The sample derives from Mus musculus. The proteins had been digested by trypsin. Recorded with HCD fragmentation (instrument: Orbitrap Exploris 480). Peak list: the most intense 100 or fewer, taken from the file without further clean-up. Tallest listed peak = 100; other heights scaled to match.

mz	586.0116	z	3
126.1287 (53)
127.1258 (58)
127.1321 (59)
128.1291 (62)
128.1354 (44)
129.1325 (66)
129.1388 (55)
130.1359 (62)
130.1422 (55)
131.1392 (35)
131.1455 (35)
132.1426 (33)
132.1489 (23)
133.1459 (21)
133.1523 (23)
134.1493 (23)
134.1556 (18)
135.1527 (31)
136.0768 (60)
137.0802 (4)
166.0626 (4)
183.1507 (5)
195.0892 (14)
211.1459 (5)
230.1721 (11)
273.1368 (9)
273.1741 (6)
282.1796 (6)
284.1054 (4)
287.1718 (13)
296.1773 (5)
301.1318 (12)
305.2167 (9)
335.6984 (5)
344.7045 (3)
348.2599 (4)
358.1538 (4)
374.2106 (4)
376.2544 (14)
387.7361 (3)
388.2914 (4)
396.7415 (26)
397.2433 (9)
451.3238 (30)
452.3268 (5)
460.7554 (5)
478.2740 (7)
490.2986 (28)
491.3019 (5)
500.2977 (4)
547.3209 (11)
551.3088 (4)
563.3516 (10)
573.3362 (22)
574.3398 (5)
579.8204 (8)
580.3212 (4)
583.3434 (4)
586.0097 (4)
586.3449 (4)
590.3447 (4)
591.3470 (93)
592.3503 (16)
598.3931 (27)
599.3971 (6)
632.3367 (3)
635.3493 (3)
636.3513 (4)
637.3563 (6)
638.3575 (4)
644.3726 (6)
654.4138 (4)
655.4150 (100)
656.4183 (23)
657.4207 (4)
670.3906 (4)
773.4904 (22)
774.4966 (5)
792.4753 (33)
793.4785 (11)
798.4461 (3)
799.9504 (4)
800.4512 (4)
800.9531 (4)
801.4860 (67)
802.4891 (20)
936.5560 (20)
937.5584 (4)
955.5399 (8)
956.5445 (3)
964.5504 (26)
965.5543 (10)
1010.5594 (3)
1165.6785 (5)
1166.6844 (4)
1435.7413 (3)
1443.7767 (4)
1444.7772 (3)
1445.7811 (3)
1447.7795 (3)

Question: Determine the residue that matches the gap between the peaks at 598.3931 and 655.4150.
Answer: The gap amounts to 57.0219; the matching residue is glycine (G) at residue mass 57.0215.

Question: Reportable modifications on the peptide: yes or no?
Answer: Yes. What should be reported: a TMTpro tag on the N-terminus and a TMTpro tag on K10.

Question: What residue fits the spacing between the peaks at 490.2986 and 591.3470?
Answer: The match is threonine (T): gap 101.0484, residue mass 101.0477.

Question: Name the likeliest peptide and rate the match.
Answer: (tmtpro)-ANTPLYHGFK(tmtpro)
Conf.: confident

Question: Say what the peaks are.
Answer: 451.3238: y1, 598.3931: y2, 655.4150: y3, 792.4753: y4, 396.7415: y4^2, 955.5399: y5, 478.2740: y5^2, 1165.6785: y7, 583.3434: y7^2, 376.2544: b1, 490.2986: b2, 591.3470: b3, 801.4860: b5, 964.5504: b6, 551.3088: b7^2, 579.8204: b8^2, 573.3362: b3-18, 670.3906: b4-18, 348.2599: a1, 563.3516: a3, 773.4904: a5, 936.5560: a6, 586.0097: precursor^3, 183.1507: internal PL-28, 195.0892: internal HG, 211.1459: internal PL, 273.1368: internal YH-28, 301.1318: internal YH, 358.1538: internal YHG, 374.2106: internal PLY, 136.0768: imm(Y), 305.2167: intact tag, 126.1287: tag reporter, 127.1258: tag reporter, 127.1321: tag reporter, 128.1291: tag reporter, 128.1354: tag reporter, 129.1325: tag reporter, 129.1388: tag reporter, 130.1359: tag reporter, 130.1422: tag reporter, 131.1392: tag reporter, 131.1455: tag reporter, 132.1426: tag reporter, 132.1489: tag reporter, 133.1459: tag reporter, 133.1523: tag reporter, 134.1493: tag reporter, 134.1556: tag reporter, 135.1527: tag reporter, 137.0802: imm(Y) iso1, 397.2433: y4^2 iso1, 452.3268: y1 iso1, 491.3019: b2 iso1, 574.3398: b3-18 iso1, 580.3212: b8^2 iso1, 586.3449: precursor^3 iso1, 592.3503: b3 iso1, 599.3971: y2 iso1, 656.4183: y3 iso1, 657.4207: y3 iso2, 774.4966: a5 iso1, 793.4785: y4 iso1, 802.4891: b5 iso1, 937.5584: a6 iso1, 956.5445: y5 iso1, 965.5543: b6 iso1, 1166.6844: y7 iso1

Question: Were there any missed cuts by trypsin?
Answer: None were missed.